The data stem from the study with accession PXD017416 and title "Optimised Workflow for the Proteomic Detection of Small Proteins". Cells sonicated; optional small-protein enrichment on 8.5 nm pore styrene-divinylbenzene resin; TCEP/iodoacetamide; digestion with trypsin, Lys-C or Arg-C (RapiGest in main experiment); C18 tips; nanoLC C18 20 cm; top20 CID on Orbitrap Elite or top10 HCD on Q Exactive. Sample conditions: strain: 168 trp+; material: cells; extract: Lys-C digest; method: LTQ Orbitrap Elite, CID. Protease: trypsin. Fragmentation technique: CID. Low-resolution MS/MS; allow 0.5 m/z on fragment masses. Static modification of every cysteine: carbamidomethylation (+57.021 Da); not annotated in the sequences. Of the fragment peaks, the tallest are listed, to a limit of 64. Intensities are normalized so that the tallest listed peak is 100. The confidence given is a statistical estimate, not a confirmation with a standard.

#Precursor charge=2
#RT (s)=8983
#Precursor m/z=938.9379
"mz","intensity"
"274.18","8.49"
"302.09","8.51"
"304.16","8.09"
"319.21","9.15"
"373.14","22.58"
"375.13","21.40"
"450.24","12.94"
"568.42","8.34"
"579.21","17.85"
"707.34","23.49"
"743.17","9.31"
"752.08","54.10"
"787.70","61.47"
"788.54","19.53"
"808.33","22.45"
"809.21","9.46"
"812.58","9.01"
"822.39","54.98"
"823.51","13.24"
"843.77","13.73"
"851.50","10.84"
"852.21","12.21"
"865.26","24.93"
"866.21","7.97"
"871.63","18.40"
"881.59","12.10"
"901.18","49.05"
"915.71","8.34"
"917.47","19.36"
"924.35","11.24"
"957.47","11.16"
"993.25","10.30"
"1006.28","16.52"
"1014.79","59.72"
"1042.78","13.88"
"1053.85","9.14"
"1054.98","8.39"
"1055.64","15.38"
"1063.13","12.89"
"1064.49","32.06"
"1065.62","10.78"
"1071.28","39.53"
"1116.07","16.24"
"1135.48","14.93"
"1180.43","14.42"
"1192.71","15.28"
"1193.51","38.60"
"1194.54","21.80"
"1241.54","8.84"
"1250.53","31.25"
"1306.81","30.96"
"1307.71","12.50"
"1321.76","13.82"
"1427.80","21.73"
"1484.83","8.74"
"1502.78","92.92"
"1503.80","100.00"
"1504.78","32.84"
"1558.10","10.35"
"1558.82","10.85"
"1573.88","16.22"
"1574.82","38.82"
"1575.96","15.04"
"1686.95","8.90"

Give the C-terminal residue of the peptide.
That is lysine (K).

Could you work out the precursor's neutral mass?
1875.861 Da [(m/z − 1.00728) × 2].

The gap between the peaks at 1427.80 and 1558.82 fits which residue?
Peak-to-peak difference 131.02; matches methionine (M), residue mass 131.04.

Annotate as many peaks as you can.
y3 +GDK at 319.21, y4 +M at 450.24, y5 +E at 579.21, y6 +Q at 707.34, y7 +D at 822.39, y9 +EL at 1064.49, y10 +E at 1193.51, y11 +L at 1306.81, y13 +PV at 1502.78, y13 2+ at 752.08, y14 +A at 1573.88, y14 2+ at 787.70, y15 +I at 1686.95, b2 +(+43.01)-M(+15.99)I at 304.16, b3 +A at 375.13, b9 at 1055.64, b12 +DQE at 1427.80, b13 +M at 1558.82, y3-NH3 at 302.09, y8-H2O at 917.47, y7 isotope at 823.51, y9 isotope at 1065.62, y10 isotope at 1194.54, y11 isotope at 1307.71, y13 isotope at 1503.80

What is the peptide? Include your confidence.
(+43.01)-M(+15.99)IAPVLEELDQEMGDK (90%)

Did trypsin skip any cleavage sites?
No site was missed.

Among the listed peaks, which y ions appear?
y3, y4, y5, y6, y7, y9, y10, y11, y13, y14 and y15.